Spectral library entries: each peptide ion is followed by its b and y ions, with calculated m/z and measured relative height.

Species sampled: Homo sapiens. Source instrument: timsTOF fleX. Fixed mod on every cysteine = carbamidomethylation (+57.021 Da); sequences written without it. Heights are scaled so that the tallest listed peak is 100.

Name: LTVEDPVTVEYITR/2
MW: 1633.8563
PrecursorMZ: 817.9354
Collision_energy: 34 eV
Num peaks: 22
215.139 19 b_2
276.167 12 y_2
314.207 16 b_3
389.251 9 y_3
443.250 30 b_4
552.314 23 y_4
558.277 100 b_5
655.330 13 b_6
681.357 61 y_5
754.398 39 b_7
780.425 21 y_6
855.446 14 b_8
881.473 36 y_7
954.514 9 b_9
980.541 23 y_8
1077.594 90 y_9
1083.557 16 b_10
1192.621 10 y_10
1246.620 14 b_11
1321.663 2 y_11
1420.732 12 y_12
1521.780 5 y_13

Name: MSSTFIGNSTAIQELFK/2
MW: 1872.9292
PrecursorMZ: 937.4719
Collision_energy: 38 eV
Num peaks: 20
306.112 58 b_3
407.159 100 b_4
407.265 42 y_3
536.308 25 y_4
554.228 35 b_5
664.366 38 y_5
667.312 69 b_6
724.333 49 b_7
838.376 27 b_8
925.408 39 b_9
949.535 69 y_8
1036.567 39 y_9
1150.610 42 y_10
1207.632 18 y_11
1210.577 20 b_12
1320.716 43 y_12
1338.636 29 b_13
1467.678 32 b_14
1467.784 9 y_13
1655.864 46 y_15

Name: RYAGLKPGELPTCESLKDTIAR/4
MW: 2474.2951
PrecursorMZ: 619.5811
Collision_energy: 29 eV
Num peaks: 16
460.288 48 y_4
561.314 64 b_5
575.315 51 y_5
689.409 51 b_6
695.853 100 y_12(2+)
703.410 51 y_6
752.395 88 y_13(2+)
786.896 44 b_14(2+)
816.494 41 y_7
830.412 67 b_15(2+)
886.954 56 b_16(2+)
893.954 75 y_16(2+)
903.526 44 y_8
1032.568 29 y_9
1085.610 33 b_10
1192.599 50 y_10

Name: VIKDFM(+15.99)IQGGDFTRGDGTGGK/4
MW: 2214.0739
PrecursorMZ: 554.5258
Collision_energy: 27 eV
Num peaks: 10
375.696 75 b_6(2+)
498.249 100 y_10(2+)
534.252 13 y_6
555.762 72 y_11(2+)
591.273 79 y_7
612.784 93 y_13(2+)
676.813 71 y_14(2+)
750.385 51 b_6
848.422 54 y_9
937.921 75 y_18(2+)

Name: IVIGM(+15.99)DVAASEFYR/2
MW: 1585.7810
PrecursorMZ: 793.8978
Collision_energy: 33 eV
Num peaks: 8
326.244 100 b_3
701.325 31 y_5
744.396 36 b_7
772.362 100 y_6
843.400 57 y_7
886.470 49 b_9
1057.495 51 y_9
1261.552 47 y_11

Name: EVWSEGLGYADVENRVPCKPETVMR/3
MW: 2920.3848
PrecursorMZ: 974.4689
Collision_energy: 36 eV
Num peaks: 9
502.230 14 b_4
688.294 12 b_6
732.371 75 y_6
858.399 42 b_8
950.972 67 y_16(2+)
1061.014 32 y_18(2+)
1117.549 62 y_9
1210.589 100 y_21(2+)
1347.144 89 y_23(2+)

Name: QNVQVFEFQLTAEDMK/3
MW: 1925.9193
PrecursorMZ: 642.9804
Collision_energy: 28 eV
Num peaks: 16
404.199 83 y_7(2+)
470.236 37 b_4
522.223 38 y_4
541.763 71 y_9(2+)
569.304 38 b_5
593.260 46 y_5
694.308 57 y_6
716.373 52 b_6
807.392 100 y_7
845.415 80 b_7
935.450 54 y_8
992.484 28 b_8
1082.519 42 y_9
1120.542 9 b_9
1211.561 15 y_10
1233.626 43 b_10

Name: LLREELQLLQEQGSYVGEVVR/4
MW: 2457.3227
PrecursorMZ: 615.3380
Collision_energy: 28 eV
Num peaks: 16
373.256 59 y_3
559.320 100 y_5
618.869 70 b_10(2+)
658.388 52 y_6
683.390 10 b_11(2+)
747.420 30 b_12(2+)
754.446 39 b_6
775.930 84 b_13(2+)
821.452 59 y_7
882.504 34 b_7
908.484 20 y_8
965.505 21 y_9
995.588 37 b_8
1093.564 10 y_10
1236.731 21 b_10
1365.774 10 b_11